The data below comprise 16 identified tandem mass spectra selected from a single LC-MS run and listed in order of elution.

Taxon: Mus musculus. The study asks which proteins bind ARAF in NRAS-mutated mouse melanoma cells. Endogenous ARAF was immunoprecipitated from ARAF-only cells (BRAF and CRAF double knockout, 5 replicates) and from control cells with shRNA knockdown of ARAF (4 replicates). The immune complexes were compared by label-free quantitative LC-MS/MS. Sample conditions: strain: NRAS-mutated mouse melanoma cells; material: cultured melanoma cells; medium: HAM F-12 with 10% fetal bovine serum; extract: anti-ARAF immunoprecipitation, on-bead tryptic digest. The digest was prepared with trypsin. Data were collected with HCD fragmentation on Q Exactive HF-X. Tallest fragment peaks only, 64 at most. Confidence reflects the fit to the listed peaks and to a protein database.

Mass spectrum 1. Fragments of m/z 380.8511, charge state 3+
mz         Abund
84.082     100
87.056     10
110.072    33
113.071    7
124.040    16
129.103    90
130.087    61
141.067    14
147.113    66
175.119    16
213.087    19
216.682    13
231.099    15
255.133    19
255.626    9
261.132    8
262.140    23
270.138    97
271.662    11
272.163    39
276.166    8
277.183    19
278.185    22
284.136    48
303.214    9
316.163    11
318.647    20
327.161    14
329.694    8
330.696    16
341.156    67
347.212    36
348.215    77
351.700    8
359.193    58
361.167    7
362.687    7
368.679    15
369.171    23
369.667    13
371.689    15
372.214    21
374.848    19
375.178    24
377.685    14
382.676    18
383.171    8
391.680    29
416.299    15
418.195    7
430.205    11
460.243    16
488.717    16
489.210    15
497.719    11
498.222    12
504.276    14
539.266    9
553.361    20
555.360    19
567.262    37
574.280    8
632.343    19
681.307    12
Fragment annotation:
147.113  y1 +K
262.140  y2 +D
359.193  y3 +P
460.243  y4 +T
574.280  y5 +N
430.205  b4
567.262  b5 +H
284.136  b5(2+)
681.307  b6 +N
341.156  b6(2+)
391.680  b7(2+) +T
497.719  b9(2+) +PD
129.103  y1-18
130.087  y1-17
382.676  b7-18(2+)
383.171  b7-17(2+)
488.717  b9-18(2+)
489.210  b9-17(2+)
539.266  a5
374.848  precursor-18(3+)
375.178  precursor-17(3+)
84.082  immonium K-17
87.056  immonium N
110.072  immonium H
498.222  b9(2+) 13C
Leading candidate: SGREHNTPDK 0.99
Elemental formula: C45H73N17O18; Taxon: Mus musculus

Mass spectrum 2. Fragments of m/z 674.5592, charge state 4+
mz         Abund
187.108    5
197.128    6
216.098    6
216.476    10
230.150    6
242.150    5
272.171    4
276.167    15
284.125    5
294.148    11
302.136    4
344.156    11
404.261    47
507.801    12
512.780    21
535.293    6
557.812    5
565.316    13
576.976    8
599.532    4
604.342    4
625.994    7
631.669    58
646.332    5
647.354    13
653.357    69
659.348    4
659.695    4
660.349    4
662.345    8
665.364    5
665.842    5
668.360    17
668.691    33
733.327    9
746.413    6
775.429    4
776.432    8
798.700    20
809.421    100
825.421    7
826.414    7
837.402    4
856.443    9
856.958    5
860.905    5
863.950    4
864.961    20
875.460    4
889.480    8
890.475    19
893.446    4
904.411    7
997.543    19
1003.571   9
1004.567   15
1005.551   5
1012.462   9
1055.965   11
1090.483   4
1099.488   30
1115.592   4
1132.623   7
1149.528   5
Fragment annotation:
604.342  y5
746.413  y7 +AA
875.460  y8 +E
860.905  y15(2+)
904.411  y16(2+) +S
1012.462  y18(2+) +SE
1055.965  y19(2+) +S
1099.488  y20(2+) +S
733.327  y20(3+)
798.700  y22(3+) +PV
187.108  b2 +VS
302.136  b3 +D
1090.483  y20-18(2+)
284.125  b3-18
Leading candidate: VSDPVSSSESSDQEKEEEAATERAK 0.90
Elemental formula: C107H175N31O50; Taxon: Mus musculus

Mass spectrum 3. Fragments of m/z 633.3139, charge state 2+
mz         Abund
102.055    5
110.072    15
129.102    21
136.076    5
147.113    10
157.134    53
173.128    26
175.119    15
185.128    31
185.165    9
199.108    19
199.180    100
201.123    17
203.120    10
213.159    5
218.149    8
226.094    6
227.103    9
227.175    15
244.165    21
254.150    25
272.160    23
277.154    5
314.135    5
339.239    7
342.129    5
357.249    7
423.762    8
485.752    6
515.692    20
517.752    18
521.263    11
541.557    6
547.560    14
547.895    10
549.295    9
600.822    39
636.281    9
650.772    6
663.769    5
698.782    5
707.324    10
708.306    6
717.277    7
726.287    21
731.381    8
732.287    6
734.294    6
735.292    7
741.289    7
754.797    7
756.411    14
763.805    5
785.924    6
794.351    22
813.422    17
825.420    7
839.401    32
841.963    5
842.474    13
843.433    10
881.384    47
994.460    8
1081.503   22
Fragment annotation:
147.113  y1 +K
218.149  y2 +A
636.281  y6
707.324  y7 +A
794.351  y8 +S
881.384  y9 +S
994.460  y10 +L
1081.503  y11 +S
185.128  b2 +AL
272.160  b3 +S
129.102  y1-18
201.123  y2-17
254.150  b3-18
157.134  a2
244.165  a3
Leading candidate: ALSLSSADSTDAK 0.99
Elemental formula: C51H88N14O23; Taxon: Mus musculus

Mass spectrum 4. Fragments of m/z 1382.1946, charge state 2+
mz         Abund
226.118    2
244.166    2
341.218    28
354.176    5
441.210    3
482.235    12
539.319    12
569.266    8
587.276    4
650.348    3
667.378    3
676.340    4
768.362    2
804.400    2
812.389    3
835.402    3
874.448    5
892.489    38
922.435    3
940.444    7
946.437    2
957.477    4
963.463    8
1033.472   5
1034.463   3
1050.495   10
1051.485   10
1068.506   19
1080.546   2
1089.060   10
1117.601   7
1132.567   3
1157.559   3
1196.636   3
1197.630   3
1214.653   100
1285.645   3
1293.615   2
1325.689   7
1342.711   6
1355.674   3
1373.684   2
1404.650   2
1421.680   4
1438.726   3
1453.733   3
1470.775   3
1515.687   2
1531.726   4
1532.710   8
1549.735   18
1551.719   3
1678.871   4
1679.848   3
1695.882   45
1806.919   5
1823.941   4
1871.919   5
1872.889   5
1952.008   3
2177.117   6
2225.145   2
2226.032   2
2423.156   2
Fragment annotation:
244.166  y2 +PK
341.218  y3 +P
539.319  y5 +PT
667.378  y6 +Q
892.489  y8 +PQ
1117.601  y10 +PQ
1214.653  y11 +P
1342.711  y12 +Q
1470.775  y13 +Q
1695.882  y15 +PQ
1823.941  y16 +Q
1952.008  y17 +Q
2177.117  y19 +PQ
1089.060  y19(2+)
1132.567  y20(2+) +S
587.276  b7
812.389  b9 +PQ
940.444  b10 +Q
1068.506  b11 +Q
1293.615  b13 +PQ
1421.680  b14 +Q
1549.735  b15 +Q
2423.156  b23
650.348  y6-17
1196.636  y11-18
1197.630  y11-17
1325.689  y12-17
1453.733  y13-17
1806.919  y16-17
1080.546  y19-17(2+)
354.176  b5-18
482.235  b6-18
569.266  b7-18
922.435  b10-18
1050.495  b11-18
1051.485  b11-17
1404.650  b14-17
1531.726  b15-18
1532.710  b15-17
1373.684  precursor-17(2+)
226.118  int(PQ)
441.210  int(QSPQ)
676.340  int(PQQQPP)
Leading candidate: GSGVAQSPQQQPQQQPPQPQQPTPPK 0.98
Elemental formula: C118H187N37O40; Taxon: Mus musculus

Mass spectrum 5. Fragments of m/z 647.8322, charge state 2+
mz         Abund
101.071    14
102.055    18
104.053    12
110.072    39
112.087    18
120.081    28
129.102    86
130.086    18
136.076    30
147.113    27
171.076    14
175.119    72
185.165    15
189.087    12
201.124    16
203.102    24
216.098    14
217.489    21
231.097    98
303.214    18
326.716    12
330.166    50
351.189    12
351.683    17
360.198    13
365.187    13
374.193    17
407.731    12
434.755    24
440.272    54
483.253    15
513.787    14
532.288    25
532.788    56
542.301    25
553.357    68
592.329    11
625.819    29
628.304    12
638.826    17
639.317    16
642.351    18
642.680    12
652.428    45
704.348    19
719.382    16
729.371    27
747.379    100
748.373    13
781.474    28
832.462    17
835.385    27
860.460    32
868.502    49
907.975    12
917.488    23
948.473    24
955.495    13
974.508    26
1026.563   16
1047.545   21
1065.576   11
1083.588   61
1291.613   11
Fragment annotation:
175.119  y1 +R
592.329  y4 +NFR
483.253  y7(2+) +LME
532.788  y8(2+) +V
231.097  b2 +TE
330.166  b3 +V
704.348  y5-17
835.385  y6-17
948.473  y7-17
1047.545  y8-17
203.102  a2
638.826  precursor-18(2+)
639.317  precursor-17(2+)
102.055  immonium E
104.053  immonium M
112.087  immonium R-17
120.081  immonium F
Leading candidate: TEVLMENFRR 0.90
Elemental formula: C55H91N17O17S; Taxon: Mus musculus
Likely interfering peptide: FRLDNTLGGTSEVIHRK [z=3] - y1 147.113, y2 303.214, y3 440.272, b4 532.288, y4 553.357, y5 652.428, b6 747.379, y6 781.474, b7 860.460, y7 868.502, b8 917.488, b9 974.508, y9 1026.563, y10 1083.588

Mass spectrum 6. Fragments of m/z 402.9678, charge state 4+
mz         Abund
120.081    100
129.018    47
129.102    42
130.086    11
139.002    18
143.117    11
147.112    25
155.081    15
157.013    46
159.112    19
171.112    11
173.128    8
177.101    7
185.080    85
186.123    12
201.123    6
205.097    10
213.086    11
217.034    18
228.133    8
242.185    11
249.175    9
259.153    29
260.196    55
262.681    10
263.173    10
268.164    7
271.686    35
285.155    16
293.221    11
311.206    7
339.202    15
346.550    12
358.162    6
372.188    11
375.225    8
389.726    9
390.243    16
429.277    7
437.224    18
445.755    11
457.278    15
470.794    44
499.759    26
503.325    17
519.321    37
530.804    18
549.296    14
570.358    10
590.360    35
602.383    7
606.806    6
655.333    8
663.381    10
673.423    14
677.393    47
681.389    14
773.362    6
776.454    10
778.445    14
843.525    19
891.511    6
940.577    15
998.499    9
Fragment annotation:
773.362  y6
499.759  y8(2+) +PK
549.296  y9(2+) +V
606.806  y10(2+) +D
655.333  y11(2+) +P
437.224  y11(3+)
201.123  b2 +LS
173.128  a2
120.081  immonium F
Leading candidate: LSVPDVPKEHFGQR 0.90
Elemental formula: C72H113N21O21; Taxon: Mus musculus
Likely interfering peptide: LKQSLPPGLAVKDLK [z=4] - y1 147.112, b2 242.185, y2 260.196, b4 457.278, b5 570.358, y5 602.383, y6 673.423, y8 843.525, y9 940.577

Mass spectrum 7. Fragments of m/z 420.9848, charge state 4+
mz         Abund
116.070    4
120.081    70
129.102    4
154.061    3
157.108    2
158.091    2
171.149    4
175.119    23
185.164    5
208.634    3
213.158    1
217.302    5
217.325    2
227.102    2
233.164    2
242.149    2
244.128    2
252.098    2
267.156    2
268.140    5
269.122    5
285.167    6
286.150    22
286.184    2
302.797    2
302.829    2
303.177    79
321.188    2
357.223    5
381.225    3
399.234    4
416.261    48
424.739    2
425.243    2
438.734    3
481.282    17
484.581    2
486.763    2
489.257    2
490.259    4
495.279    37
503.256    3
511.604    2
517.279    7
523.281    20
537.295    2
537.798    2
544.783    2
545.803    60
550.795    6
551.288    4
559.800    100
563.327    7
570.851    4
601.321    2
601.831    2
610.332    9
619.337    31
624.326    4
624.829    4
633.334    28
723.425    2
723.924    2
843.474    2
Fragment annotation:
175.119  y1 +R
303.177  y2 +Q
416.261  y3 +L
208.634  y3(2+)
563.327  y4 +F
490.259  y11(3+)
523.281  y12(3+) +V
213.158  b2 +LV
357.223  b6(2+)
495.279  b8(2+) +FE
559.800  b9(2+) +E
633.334  b10(2+) +F
157.108  y1-18
158.091  y1-17
285.167  y2-18
286.150  y2-17
399.234  y3-17
843.474  b7-17
486.763  b8-17(2+)
550.795  b9-18(2+)
551.288  b9-17(2+)
624.326  b10-18(2+)
185.164  a2
242.149  int(LQ)
120.081  immonium F
624.829  b10-18(2+) 13C
Leading candidate: LVRSTRFEEFLQR 0.99
Elemental formula: C75H121N23O21; Taxon: Mus musculus

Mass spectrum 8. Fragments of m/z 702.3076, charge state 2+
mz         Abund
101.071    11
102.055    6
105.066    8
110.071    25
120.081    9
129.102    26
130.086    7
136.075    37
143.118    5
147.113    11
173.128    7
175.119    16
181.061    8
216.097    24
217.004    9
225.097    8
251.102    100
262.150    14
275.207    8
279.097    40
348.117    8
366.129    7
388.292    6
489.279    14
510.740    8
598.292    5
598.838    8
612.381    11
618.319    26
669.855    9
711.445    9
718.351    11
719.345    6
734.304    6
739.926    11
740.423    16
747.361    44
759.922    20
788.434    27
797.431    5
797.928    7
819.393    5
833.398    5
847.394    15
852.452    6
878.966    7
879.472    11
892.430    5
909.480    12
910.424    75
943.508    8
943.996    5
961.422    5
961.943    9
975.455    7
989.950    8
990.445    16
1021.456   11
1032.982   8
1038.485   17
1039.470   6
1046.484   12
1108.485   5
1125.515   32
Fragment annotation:
175.119  y1 +R
262.150  y2 +S
489.279  y4 +NI
618.319  y5 +E
747.361  y6 +E
910.424  y7 +Y
1038.485  y8 +Q
1125.515  y9 +S
279.097  b2 +DY
366.129  b3 +S
1021.456  y8-17
510.740  y8-18(2+)
1108.485  y9-17
348.117  b3-18
251.102  a2
216.097  int(SQ)
101.071  immonium Q
102.055  immonium E
136.075  immonium Y
Leading candidate: DYSQYEENISR 0.99
Elemental formula: C59H86N16O24; Taxon: Mus musculus

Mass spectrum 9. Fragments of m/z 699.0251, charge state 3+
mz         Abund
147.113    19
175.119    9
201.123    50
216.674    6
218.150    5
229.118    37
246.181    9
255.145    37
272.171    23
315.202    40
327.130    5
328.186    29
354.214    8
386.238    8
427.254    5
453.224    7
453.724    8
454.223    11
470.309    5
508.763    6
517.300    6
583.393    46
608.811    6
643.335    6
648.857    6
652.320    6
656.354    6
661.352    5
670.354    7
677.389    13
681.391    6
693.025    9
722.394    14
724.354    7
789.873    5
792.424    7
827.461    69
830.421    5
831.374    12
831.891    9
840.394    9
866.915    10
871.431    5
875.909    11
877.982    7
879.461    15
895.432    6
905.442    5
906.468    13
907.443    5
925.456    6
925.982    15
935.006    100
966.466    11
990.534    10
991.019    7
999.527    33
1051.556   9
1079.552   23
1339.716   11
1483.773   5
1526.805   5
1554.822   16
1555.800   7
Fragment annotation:
147.113  y1 +K
246.181  y2 +V
792.424  y8
879.461  y9 +S
508.763  y10(2+) +H
895.432  b7
966.466  b8 +A
1079.552  b9 +L
608.811  b10(2+) +H
652.320  b11(2+) +S
724.354  b13(2+) +SG
789.873  b14(2+) +M
840.394  b15(2+) +T
875.909  b16(2+) +A
925.456  b17(2+) +V
831.891  b15-17(2+)
866.915  b16-18(2+)
1051.556  a9
693.025  precursor-18(3+)
Leading candidate: FYRAEVEALHSSGMTAVVK 0.99
Elemental formula: C93H147N25O28S; Taxon: Mus musculus

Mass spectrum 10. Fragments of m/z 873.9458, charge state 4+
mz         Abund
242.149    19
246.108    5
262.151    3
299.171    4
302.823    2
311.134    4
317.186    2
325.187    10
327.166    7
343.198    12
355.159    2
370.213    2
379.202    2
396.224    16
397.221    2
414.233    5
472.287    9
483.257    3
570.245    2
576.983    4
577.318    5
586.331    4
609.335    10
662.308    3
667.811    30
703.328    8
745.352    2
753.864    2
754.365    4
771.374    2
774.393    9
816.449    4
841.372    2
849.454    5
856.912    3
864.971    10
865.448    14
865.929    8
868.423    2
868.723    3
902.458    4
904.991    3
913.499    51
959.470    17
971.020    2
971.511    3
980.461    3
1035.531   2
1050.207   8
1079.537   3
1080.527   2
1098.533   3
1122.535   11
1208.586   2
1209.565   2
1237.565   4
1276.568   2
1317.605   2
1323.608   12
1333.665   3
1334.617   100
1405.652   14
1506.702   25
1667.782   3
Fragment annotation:
586.331  y10(2+)
816.449  y14(2+)
864.971  y15(2+) +P
576.983  y15(3+)
913.499  y16(2+) +P
609.335  y16(3+)
971.020  y17(2+) +D
1035.531  y18(2+) +E
1333.665  y24(2+)
1050.207  y28(3+)
246.108  b3 +SAS
1098.533  b11
1667.782  b16
577.318  y10-18(2+)
904.991  y16-17(2+)
327.166  b4-18
1080.527  b11-18
325.187  int(VPQ)
355.159  int(PQE)
483.257  int(PQEK)
Leading candidate: SASVPQEKPSSPEVEDPPPYLSGDELLGRQRK 0.90
Elemental formula: C151H242N42O53; Taxon: Mus musculus
Likely interfering peptide: LQTAPDYGQGMNPISR [z=2] - b2 242.149, y2 262.151, b3 343.198, b4 414.233, y4 472.287, y7 774.393, y9 959.470, y10 1122.535, y11 1237.565, b12 1276.568, y12 1334.617, y13 1405.652, y14 1506.702

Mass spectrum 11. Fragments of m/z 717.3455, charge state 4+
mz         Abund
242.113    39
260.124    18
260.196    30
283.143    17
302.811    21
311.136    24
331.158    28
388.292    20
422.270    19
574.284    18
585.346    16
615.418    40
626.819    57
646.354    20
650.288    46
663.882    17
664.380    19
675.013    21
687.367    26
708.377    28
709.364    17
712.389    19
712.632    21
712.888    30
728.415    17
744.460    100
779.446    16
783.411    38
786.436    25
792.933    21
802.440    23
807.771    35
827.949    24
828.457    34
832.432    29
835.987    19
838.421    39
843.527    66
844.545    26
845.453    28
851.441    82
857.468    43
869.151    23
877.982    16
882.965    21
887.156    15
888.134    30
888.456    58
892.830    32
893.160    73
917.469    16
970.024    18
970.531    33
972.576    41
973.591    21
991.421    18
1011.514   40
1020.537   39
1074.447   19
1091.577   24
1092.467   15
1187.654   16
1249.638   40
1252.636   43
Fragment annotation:
646.354  y6
1252.636  y11
626.819  y11(2+)
838.421  y14(2+) +FYI
650.288  b5
991.421  b8 +PED
1092.467  b9 +T
1074.447  b9-18
Leading candidate: NRESYPEDTVFYIPEDHKPGTFPK 0.90
Elemental formula: C131H188N32O41; Taxon: Mus musculus

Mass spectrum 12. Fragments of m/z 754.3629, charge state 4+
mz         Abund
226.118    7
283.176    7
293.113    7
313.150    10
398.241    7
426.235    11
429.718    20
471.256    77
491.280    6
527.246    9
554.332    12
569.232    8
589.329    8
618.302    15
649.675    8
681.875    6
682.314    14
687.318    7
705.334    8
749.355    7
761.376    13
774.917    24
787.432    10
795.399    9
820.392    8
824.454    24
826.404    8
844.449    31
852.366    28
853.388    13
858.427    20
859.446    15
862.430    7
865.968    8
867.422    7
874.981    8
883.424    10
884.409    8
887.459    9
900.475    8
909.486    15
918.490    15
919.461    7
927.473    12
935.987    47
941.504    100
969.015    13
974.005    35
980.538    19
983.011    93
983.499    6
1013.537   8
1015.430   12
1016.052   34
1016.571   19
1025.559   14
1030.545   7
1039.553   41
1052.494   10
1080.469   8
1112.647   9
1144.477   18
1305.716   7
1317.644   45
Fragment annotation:
589.329  y5
761.376  y7 +GD
858.427  y8 +P
429.718  y8(2+)
1317.644  y13
887.459  y18(2+)
935.987  y19(2+) +P
618.302  b5
705.334  b6 +S
852.366  b7 +M(+15.99)
1015.430  b8 +Y
1144.477  b9 +E
927.473  y19-17(2+)
687.318  b6-18
1080.469  b9-64
313.150  int(PGSA)
426.235  int(PGSAL)
554.332  int(PGSALK)
Leading candidate: DRQAFSM(+15.99)YEPGSALKPFGGTPGDELATR 0.90
Elemental formula: C131H200N36O44S; Taxon: Mus musculus

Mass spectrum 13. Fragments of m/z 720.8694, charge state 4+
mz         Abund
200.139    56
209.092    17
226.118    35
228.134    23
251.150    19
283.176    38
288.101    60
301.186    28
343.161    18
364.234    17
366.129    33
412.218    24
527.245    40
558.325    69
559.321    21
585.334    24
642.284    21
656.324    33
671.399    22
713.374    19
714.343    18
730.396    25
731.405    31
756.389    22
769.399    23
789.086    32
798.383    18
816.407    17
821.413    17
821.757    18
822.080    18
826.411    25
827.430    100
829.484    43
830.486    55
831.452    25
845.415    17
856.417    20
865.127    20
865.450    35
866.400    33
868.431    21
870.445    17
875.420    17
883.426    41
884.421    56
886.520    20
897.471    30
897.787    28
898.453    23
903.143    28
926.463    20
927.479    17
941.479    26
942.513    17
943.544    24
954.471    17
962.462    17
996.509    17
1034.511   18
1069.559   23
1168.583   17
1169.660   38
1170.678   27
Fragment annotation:
558.325  y5
671.399  y6 +L
886.520  y8 +SK
1169.660  y10 +PW
585.334  y10(2+)
789.086  y19(3+)
827.430  y20(3+) +D
865.127  y21(3+) +I
903.143  y22(3+) +N
288.101  b2 +(+42.01)-MN
856.417  b13(2+)
343.161  int(NID)
412.218  int(PTNV)
Leading candidate: (+42.01)-MNIDVEFHIRHNYPWSKLPTNVK 0.90
Elemental formula: C132H198N36O35S; Taxon: Mus musculus

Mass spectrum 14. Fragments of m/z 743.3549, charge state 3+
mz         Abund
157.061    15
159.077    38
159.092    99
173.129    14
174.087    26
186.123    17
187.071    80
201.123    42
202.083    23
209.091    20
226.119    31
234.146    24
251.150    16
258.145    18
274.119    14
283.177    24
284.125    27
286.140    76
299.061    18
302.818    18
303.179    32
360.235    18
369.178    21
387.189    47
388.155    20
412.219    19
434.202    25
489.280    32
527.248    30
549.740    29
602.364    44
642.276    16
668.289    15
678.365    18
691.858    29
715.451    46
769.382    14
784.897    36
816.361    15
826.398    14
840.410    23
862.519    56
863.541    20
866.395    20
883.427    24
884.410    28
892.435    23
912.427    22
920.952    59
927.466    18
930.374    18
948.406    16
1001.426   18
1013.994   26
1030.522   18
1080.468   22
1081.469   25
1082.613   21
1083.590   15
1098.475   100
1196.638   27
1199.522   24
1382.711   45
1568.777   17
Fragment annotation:
360.235  y3 +RGK
489.280  y4 +E
602.364  y5 +I
715.451  y6 +L
862.519  y7 +F
1082.613  y9 +GY
1196.638  y10 +N
1382.711  y12 +GE
691.858  y12(2+)
1568.777  y13 +W
784.897  y13(2+)
892.435  y15(2+) +SQ
920.952  y16(2+) +G
1013.994  y17(2+) +W
202.083  b2 +NS
388.155  b3 +W
186.123  y2-18
840.410  y14-17(2+)
883.427  y15-18(2+)
912.427  y16-17(2+)
174.087  a2
159.092  immonium W
Leading candidate: NSWGSQWGENGYFLIERGK 0.99
Elemental formula: C101H142N28O30; Taxon: Mus musculus

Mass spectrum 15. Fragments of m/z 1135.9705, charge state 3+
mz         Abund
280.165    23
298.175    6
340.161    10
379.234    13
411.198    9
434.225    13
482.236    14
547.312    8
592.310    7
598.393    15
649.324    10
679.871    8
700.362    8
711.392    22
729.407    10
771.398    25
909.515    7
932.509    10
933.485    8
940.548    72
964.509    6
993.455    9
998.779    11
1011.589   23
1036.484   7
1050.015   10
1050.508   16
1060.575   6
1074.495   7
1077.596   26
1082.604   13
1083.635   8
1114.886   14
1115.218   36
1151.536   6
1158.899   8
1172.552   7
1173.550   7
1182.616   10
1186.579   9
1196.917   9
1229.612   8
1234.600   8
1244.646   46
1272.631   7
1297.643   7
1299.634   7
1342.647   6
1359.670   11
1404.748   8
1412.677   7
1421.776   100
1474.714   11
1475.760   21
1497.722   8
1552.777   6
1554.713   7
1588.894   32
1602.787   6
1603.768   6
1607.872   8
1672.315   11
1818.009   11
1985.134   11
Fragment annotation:
598.393  y6
940.548  y10
1011.589  y11 +A
1421.776  y15
711.392  y15(2+)
1607.872  y17 +SV
1818.009  y19 +PI
909.515  y19(2+)
964.509  b9
1077.596  b10 +L
1588.894  b15
1985.134  b19
1404.748  b28(2+)
1060.575  b10-17
679.871  b13-18(2+)
729.407  b14-18(2+)
280.165  int(PIS-18)
298.175  int(PIS)
340.161  int(PNQ)
411.198  int(PNQA)
482.236  int(PNQAA)
Leading candidate: VVQSFSTSKLPTTVLPISVPNQAAPSSAPVAIAK 0.90
Elemental formula: C154H257N39O47; Taxon: Mus musculus

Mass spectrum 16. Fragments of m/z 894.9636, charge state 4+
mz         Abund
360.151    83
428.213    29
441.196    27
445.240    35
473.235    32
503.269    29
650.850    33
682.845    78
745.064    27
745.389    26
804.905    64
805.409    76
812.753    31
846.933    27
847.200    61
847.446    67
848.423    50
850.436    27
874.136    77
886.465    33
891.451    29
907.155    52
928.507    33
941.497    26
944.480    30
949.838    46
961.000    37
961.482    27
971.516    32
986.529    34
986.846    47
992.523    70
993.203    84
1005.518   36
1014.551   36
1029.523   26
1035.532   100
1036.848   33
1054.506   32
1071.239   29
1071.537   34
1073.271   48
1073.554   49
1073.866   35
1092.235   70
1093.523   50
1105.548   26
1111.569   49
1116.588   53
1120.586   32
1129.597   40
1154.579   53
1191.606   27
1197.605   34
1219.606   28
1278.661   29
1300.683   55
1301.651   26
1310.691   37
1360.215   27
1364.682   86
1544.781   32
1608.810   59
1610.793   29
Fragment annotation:
503.269  y8(2+)
1364.682  y11 +PFD
682.845  y11(2+)
1608.810  y13 +PF
804.905  y13(2+)
848.423  y14(2+) +S
812.753  y20(3+)
850.436  y21(3+) +I
1310.691  y22(2+) +A
874.136  y22(3+)
1360.215  y23(2+) +V
907.155  y23(3+)
949.838  y24(3+) +Q
992.523  y25(3+) +Q
1035.532  y26(3+) +E
1092.235  y28(3+) +GL
360.151  b4
473.235  b5 +L
941.497  b17(2+)
1300.683  y11-64
650.850  y11-64(2+)
445.240  a5
428.213  int(QGLE)
805.409  y13(2+) 13C
Leading candidate: SSQGLEQQVAITRLEQISPFPFDLIM(+15.99)REAEK 0.90
Elemental formula: C157H254N42O51S; Taxon: Mus musculus